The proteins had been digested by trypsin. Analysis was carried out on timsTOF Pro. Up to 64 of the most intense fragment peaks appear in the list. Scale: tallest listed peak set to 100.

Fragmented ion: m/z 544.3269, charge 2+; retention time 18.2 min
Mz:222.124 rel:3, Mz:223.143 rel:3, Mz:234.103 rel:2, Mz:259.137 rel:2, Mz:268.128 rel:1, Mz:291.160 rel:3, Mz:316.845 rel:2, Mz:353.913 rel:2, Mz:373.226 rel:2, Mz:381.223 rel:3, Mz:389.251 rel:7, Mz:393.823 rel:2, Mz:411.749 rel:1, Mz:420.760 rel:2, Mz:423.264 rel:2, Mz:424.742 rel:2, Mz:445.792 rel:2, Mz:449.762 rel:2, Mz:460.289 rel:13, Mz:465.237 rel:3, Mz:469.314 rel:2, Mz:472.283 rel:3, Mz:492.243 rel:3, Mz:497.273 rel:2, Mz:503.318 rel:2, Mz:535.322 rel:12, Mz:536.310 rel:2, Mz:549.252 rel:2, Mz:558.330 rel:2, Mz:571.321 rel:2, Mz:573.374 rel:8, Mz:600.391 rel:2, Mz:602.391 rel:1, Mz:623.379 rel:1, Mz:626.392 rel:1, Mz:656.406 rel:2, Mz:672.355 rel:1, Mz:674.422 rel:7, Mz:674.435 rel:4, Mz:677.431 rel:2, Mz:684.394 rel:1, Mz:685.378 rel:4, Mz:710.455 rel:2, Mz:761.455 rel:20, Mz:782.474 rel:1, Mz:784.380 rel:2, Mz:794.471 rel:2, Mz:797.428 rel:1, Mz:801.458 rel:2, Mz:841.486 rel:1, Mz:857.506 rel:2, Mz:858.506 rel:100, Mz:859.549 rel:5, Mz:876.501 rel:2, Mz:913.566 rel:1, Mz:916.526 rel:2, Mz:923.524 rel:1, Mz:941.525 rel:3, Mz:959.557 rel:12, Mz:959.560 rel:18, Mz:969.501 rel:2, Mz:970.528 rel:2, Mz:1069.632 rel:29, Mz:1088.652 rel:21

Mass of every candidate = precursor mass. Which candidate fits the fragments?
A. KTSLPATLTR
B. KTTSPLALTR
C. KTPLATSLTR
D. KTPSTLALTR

KTPSTLALTR, listed as D. Per candidate, the matched b and y ions number 3 for A, 5 for B, 5 for C and 7 for D.

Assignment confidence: 99%
What each peak is: y(8) 858.506; y(7) 761.455; y(4) 460.289; y(9) 959.557; prec-H2O^2 535.322; y(5) 573.374; y(3) 389.251; y(6) 674.422; y(6)-H2O 656.406; b(5)-H2O 497.273; y(8)-NH3 841.486